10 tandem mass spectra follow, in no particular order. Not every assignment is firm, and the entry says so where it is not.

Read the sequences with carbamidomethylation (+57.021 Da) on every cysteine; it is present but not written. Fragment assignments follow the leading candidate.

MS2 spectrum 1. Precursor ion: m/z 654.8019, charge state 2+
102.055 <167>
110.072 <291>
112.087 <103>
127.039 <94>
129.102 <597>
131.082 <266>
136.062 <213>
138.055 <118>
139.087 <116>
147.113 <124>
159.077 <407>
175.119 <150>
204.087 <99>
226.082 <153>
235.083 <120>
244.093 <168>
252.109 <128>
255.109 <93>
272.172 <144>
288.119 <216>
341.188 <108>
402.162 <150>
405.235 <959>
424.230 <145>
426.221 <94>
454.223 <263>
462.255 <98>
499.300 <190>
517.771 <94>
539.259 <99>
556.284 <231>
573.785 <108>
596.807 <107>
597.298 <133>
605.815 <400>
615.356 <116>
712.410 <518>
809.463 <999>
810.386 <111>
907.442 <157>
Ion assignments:
y1 +K	147.113
y7	810.386
y8 +P	907.442
y8(2+)	454.223
b2 +SA	159.077
b3 +E	288.119
b4 +N	402.162
y1-H2O	129.102
y6-H3PO4	615.356
y7-H3PO4	712.410
y8-H3PO4	809.463
y8-H3PO4(2+)	405.235
y9-H3PO4(2+)	462.255
a2	131.082
precursor-H3PO4(2+)	605.815
EN-H2O internal	226.082
EN internal	244.093
imm(E)	102.055
imm(R-NH3)	112.087
Candidates, best first:
- SAENPPSGS(ph)VRK 60%
- SAENPPS(ph)GSVRK 40%
These differ only in where the modification sits.

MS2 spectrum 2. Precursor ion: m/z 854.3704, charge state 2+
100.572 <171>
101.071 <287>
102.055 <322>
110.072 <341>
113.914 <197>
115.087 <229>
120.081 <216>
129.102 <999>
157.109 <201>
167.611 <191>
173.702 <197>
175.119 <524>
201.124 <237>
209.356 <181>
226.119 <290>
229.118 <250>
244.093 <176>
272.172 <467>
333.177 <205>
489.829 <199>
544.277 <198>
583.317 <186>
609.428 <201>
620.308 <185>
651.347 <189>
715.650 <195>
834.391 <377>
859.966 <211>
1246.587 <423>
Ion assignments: no ion series assigned
Candidates, best first: no confident match

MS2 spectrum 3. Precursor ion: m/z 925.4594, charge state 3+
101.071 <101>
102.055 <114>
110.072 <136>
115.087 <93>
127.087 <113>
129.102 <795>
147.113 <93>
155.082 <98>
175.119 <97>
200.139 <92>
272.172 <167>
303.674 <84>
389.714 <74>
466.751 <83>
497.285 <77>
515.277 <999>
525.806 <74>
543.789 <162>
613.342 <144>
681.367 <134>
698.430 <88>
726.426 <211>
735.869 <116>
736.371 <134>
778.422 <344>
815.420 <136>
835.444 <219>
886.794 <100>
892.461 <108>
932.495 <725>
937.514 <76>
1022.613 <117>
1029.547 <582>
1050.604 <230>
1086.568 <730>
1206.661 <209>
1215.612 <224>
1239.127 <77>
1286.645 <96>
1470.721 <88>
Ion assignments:
y1 +R	175.119
y2 +P	272.172
y5 +GPA	497.285
y7 +PS	681.367
y8 +P	778.422
y8(2+)	389.714
y9 +G	835.444
y10 +P	932.495
y10(2+)	466.751
y11 +P	1029.547
y11(2+)	515.277
y12 +G	1086.568
y12(2+)	543.789
y13 +E	1215.612
y14 +A	1286.645
y16(2+) +PS	735.869
b2 +AK	200.139
b6	613.342
b7 +L	726.426
b9 +PN	937.514
b10 +L	1050.604
b10(2+)	525.806
y26-H3PO4(2+)	1239.127
b3-H2O(2+)	127.087
b12-H3PO4	1206.661
a7	698.430
a10	1022.613
GP internal	155.082
imm(E)	102.055
y16(2+) isotope	736.371
Candidates, best first:
- AKAADRLPNLSS(ph)PSAEGPPGPPSGPAPR 80%
- AKAADRLPNLS(ph)SPSAEGPPGPPSGPAPR 15%
These differ only in where the modification sits.

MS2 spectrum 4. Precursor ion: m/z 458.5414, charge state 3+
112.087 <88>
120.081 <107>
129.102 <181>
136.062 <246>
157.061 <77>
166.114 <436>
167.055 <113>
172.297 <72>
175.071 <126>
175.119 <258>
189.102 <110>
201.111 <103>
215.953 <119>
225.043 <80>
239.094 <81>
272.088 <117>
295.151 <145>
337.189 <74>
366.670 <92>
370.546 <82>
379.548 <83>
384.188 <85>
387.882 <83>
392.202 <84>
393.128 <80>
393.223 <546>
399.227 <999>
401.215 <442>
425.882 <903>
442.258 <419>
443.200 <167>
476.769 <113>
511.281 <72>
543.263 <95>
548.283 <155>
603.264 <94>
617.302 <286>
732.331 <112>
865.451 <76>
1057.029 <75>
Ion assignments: no ion series assigned
Candidates, best first: unidentified

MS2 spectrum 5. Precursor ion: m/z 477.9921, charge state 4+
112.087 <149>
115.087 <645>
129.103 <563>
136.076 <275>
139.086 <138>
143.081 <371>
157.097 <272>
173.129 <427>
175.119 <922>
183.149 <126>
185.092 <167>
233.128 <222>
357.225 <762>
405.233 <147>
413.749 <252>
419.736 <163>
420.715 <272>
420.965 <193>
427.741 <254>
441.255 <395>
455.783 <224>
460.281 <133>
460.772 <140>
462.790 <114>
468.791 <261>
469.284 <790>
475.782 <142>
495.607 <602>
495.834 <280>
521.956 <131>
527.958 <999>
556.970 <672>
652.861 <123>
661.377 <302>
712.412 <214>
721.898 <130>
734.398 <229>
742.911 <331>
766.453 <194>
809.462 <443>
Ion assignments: no ion series assigned
Candidates, best first: no peptide assigned

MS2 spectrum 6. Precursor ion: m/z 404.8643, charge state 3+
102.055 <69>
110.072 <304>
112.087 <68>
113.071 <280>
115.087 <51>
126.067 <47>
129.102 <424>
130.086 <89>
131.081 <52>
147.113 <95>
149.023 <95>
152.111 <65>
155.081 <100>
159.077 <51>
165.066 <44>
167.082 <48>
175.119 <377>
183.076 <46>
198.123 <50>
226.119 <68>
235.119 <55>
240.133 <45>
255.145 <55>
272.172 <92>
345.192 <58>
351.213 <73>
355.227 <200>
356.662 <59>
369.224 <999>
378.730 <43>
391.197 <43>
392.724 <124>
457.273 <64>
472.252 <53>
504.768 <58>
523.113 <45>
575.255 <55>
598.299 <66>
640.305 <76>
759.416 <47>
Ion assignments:
y1 +R	175.119
y2 +P	272.172
y3 +P	369.224
y6 +FKD	759.416
b2 +AS	159.077
y2-NH3	255.145
y3-H2O	351.213
a2	131.081
FKD internal	391.197
imm(R-NH3)	112.087
Candidates, best first:
- ASS(ph)KFKDPPR 80%
- AS(ph)SKFKDPPR 15%
These differ only in where the modification sits.

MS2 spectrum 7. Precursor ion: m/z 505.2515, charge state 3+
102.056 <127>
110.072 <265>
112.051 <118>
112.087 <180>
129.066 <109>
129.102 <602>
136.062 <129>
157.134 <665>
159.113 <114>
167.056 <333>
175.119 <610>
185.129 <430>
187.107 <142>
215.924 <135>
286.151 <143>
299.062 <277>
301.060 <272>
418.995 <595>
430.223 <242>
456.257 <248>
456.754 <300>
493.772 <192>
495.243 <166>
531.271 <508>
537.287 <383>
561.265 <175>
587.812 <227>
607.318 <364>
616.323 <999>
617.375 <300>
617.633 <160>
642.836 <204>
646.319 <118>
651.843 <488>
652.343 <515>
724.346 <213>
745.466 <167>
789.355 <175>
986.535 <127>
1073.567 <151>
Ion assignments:
y1 +R	175.119
y6	617.375
y7 +K	745.466
b2 +LA	185.129
b5 +GTS	430.223
y10-H3PO4	986.535
y10-H3PO4(2+)	493.772
y11-H3PO4	1073.567
y11-H3PO4(2+)	537.287
y12-H3PO4(2+)	587.812
y13-H3PO4(2+)	616.323
y14-H3PO4(2+)	651.843
a2	157.134
AG internal	129.066
imm(R-NH3)	112.087
y14-H3PO4(2+) isotope	652.343
Candidates, best first:
- LAGTSGS(ph)DKGLSGKR 95%
Mods: phosphorylation on S7
Monoisotopic mass: 1512.7297 Da
Precursor mass error: +1.9 ppm
Matched intensity: 50%

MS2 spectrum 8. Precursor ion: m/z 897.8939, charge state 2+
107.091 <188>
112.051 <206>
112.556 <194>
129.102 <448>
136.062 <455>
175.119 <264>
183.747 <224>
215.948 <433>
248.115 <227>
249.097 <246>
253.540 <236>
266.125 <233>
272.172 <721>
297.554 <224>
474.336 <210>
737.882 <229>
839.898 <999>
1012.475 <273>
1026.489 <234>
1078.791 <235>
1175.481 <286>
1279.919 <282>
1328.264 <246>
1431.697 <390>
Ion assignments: no ion series assigned
Candidates, best first: unassigned

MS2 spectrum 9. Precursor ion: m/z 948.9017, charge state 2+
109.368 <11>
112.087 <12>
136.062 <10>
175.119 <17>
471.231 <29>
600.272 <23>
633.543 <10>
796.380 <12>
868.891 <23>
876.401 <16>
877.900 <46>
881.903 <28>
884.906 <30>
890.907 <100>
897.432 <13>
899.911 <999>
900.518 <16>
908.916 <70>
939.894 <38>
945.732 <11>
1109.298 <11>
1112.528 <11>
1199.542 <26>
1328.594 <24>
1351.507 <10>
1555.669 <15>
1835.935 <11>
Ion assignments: no ion series assigned
Candidates, best first: unknown

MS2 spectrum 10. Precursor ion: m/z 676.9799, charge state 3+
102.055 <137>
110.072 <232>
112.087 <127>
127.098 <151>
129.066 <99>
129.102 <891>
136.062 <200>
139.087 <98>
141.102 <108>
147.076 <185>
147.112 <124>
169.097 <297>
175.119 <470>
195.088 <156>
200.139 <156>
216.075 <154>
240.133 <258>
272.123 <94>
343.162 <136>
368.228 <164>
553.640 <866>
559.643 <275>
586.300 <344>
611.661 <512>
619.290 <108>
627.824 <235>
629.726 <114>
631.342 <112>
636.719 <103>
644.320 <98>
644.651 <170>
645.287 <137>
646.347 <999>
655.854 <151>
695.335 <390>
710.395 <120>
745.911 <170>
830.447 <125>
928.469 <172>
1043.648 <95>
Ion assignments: no ion series assigned
Candidates, best first: not identified

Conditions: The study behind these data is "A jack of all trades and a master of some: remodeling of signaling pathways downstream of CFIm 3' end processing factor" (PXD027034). Species of origin: Homo sapiens. The experiment used Q Exactive HF as its mass spectrometer.